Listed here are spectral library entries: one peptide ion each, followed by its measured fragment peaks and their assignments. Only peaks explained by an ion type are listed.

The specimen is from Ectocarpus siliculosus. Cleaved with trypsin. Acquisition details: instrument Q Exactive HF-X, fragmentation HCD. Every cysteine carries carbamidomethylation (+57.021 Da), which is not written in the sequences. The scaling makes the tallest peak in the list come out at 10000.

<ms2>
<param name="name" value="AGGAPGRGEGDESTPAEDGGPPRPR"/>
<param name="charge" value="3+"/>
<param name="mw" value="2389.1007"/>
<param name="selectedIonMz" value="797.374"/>
<mass_to_charge>169.097 175.119 186.087 229.130 257.125 272.172 298.140 303.181 311.694 368.714 413.165 426.226 566.280 567.293 574.794 605.349 625.323 668.832 719.391 724.353 724.858 733.353 736.419 753.362 791.372 819.377 834.420 851.444 912.401 925.411 963.470 1054.449 1058.981 1059.980 1141.485 1148.581 1214.542 1224.516 1242.542 1539.662 1654.694</mass_to_charge>
<relInt>211 621 506 559 448 916 206 373 537 10000 218 971 619 282 1664 288 311 1052 230 227 269 2563 474 389 1606 529 339 327 616 2366 337 863 754 1112 360 408 209 358 1141 330 3145</relInt>
<annotation>"int(AP)" "y1" "b3" "a4" "b4" "y2" "int(PAE)" "y5-NH3^2" "y5^2" "y7^2" "int(PAED)" "y8^2" "y11-NH3^2" "b7" "y11^2" "y5-NH3" "y12^2" "y13^2" "y7-NH3" "y14-H2O^2" "y14-H2O^2+i" "y14^2" "y7" "b9" "parent-H2O^3" "y16^2" "y8-NH3" "y8" "y18^2" "b11" "y9-NH3" "b12" "y21-NH3^2" "b23^2" "b13" "y11" "a14" "b14-H2O" "b14" "b17" "b18"</annotation>
</ms2>
How sure: confident, 99%

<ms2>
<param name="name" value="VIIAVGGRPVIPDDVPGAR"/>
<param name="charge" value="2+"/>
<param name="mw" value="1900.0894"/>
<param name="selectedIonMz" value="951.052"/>
<mass_to_charge>155.080 157.096 175.119 185.165 213.160 226.117 326.245 383.204 397.280 400.230 496.350 499.299 614.326 766.494 826.406 939.485 1135.606 1287.783 1388.740 1402.806 1501.875</mass_to_charge>
<relInt>246 332 1783 329 584 225 345 1497 691 1526 263 10000 3327 890 819 233 1076 1981 532 5360 848</relInt>
<annotation>"int(PG)" "int(VG)" "y1" "a2" "b2" "int(PGA)" "b3" "y4-NH3" "b4" "y4" "b5" "y5" "y6" "b8" "y8" "y9" "y11" "b13" "y14-NH3" "b14" "b15"</annotation>
</ms2>
How sure: confident, 99%

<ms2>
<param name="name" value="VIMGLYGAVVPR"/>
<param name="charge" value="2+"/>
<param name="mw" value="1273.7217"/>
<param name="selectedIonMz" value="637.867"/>
<mass_to_charge>104.053 136.076 143.118 171.113 175.119 185.165 189.069 213.160 228.135 272.172 302.152 371.239 401.224 470.313 598.367 761.432 874.521 931.535 1062.578</mass_to_charge>
<relInt>1229 4902 1304 1492 4019 10000 933 6489 1820 2360 2017 1232 1637 989 5425 6230 944 5005 5688</relInt>
<annotation>"imm M" "imm Y" "int(GL-CO)" "int(GL)" "y1" "a2" "int(MG)" "b2" "int(GAV)" "y2" "int(IMG)" "y3" "b4" "y4" "y6" "y7" "y8" "y9" "y10"</annotation>
</ms2>
How sure: confident, 99%

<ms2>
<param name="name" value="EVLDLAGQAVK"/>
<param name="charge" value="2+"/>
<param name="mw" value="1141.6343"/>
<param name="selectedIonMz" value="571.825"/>
<mass_to_charge>84.081 86.097 102.055 129.102 130.086 147.113 201.124 211.108 229.118 246.181 257.125 317.219 324.188 342.205 439.219 502.299 686.418 801.447 914.531</mass_to_charge>
<relInt>1489 10000 731 2313 1274 2905 9644 1335 5708 668 889 2129 729 479 1447 2273 1755 2473 2069</relInt>
<annotation>"imm K-NH3" "imm L/I" "a1" "y1-H2O" "y1-NH3" "y1" "a2" "b2-H2O" "b2" "y2" "int(AGQ)" "y3" "b3-H2O" "b3" "b4-H2O" "y5" "y7" "y8" "y9"</annotation>
</ms2>
How sure: confident, 99%

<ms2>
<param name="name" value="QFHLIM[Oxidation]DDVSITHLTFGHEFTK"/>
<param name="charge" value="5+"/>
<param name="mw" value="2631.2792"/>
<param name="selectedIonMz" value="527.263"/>
<mass_to_charge>187.108 201.123 223.155 231.061 239.114 248.161 251.150 352.199 395.183 395.231 396.167 413.194 439.890 483.739 499.722 506.597 508.263 509.252 608.808 622.335 639.356 659.332 715.880 718.351 759.390 808.927 865.419 966.469 999.421 1079.553</mass_to_charge>
<relInt>3499 1857 2059 2355 3280 2548 3046 2077 3985 2188 6915 3354 1663 1768 2149 2829 3290 10000 4327 9285 1739 6028 1971 3344 9246 1910 3445 6762 2307 4643</relInt>
<annotation>"int(VS)" "int(SI)" "int(HL-CO)" "int(DD)" "int(TH)" "y2" "int(HL)" "int(ITH)" "b3-H2O" "y3" "b3-NH3" "b3" "y11^3" "y8^2" "b8-H2O^2" "y13^3" "b4-H2O" "b4-NH3" "y10^2" "b5-NH3" "b5" "y11^2" "y12^2" "y6" "y13^2" "y14^2" "y7" "y8" "b8-NH3" "y9"</annotation>
</ms2>
How sure: confident, 99%

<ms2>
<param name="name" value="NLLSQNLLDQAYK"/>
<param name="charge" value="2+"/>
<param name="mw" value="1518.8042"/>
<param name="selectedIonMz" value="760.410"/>
<mass_to_charge>129.102 130.086 136.076 147.113 173.128 183.113 199.180 200.139 201.123 211.108 216.098 227.175 228.134 244.092 310.176 313.223 315.130 323.207 324.190 330.140 341.218 381.213 443.226 491.258 492.247 509.271 556.309 624.296 737.383 850.467 964.509 1075.549 1092.561 1162.582 1179.599 1275.657 1292.682</mass_to_charge>
<relInt>1627 645 1873 1432 287 1210 429 10000 668 291 484 285 6343 299 1019 341 271 474 476 410 4172 823 523 307 634 1478 398 2101 1953 1037 1765 825 783 507 5103 377 2147</relInt>
<annotation>"y1-H2O" "y1-NH3" "imm Y" "y1" "int(LS-CO)" "int(LS-H2O)" "int(LL-CO)" "a2" "int(LS)" "b2-NH3" "int(SQ)" "int(LL)" "b2" "int(DQ)" "y2" "a3" "int(DQA)" "b3-H2O" "b3-NH3" "int(SQN)" "b3" "y3" "int(LSQN)" "y4-H2O" "y4-NH3" "y4" "b5" "y5" "y6" "y7" "y8" "y9-NH3" "y9" "y10-NH3" "y10" "y11-NH3" "y11"</annotation>
</ms2>
How sure: confident, 99%